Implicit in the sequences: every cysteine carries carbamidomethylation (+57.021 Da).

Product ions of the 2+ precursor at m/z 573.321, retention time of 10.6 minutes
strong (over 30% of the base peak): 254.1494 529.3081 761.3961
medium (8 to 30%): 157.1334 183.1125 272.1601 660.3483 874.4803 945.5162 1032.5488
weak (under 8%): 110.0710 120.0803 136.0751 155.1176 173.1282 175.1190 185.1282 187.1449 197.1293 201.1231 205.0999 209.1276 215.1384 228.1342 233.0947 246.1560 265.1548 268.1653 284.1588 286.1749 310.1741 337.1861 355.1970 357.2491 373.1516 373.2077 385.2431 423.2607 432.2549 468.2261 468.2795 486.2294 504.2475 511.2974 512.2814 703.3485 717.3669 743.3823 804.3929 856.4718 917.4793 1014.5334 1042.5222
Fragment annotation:
175.1190	y1 +R
246.1560	y2 +A
432.2549	y4 +SV
529.3081	y5 +P
265.1548	y5(2+)
660.3483	y6 +M
761.3961	y7 +T
874.4803	y8 +I
945.5162	y9 +A
1032.5488	y10 +S
201.1231	b2 +LS
272.1601	b3 +A
385.2431	b4 +I
511.2974	y5-H2O
512.2814	y5-NH3
743.3823	y7-H2O
856.4718	y8-H2O
1014.5334	y10-H2O
183.1125	b2-H2O
254.1494	b3-H2O
468.2795	b5-H2O
173.1282	a2
357.2491	a4
157.1334	int AI-CO
185.1282	int AI
187.1449	int IT-CO
197.1293	int IT-H2O
205.0999	int TM-CO
215.1384	int IT
233.0947	int TM
268.1653	int AIT-H2O
284.1588	int PSV
286.1749	int AIT
355.1970	int PSVA
373.2077	int SAIT
Putative peptide: LSAITMPSVAR
Confidence in the match: 99%
Bonds covered: 9 of 10; Order not fixed by the main ion series: S8-V9

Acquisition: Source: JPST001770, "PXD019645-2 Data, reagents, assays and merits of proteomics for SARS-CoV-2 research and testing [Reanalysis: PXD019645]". Enzyme used for proteolysis: trypsin. MS instrument: Orbitrap Fusion Lumos.